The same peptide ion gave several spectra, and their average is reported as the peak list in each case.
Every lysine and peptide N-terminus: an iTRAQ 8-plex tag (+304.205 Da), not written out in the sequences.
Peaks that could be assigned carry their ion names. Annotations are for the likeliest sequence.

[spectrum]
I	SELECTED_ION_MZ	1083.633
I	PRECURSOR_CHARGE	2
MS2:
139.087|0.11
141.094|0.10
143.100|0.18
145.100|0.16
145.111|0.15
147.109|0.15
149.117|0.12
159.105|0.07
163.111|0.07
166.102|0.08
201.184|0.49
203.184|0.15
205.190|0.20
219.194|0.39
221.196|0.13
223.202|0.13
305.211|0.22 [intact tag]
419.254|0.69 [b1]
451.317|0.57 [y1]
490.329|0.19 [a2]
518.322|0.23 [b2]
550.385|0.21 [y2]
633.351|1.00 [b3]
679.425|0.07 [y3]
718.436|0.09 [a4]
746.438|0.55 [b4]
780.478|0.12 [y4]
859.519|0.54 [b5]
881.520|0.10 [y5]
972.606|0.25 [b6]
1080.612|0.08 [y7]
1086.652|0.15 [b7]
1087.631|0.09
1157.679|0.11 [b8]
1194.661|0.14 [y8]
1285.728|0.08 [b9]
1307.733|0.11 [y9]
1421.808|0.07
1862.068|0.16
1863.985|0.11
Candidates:
1. NVDIILNAQTTEVK - high
Mods: only the fixed ones
Matched intensity: 64%
Species: Escherichia coli
Residues whose order the peaks leave open: none

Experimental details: Source organism: Escherichia coli. Fragmentation by HCD.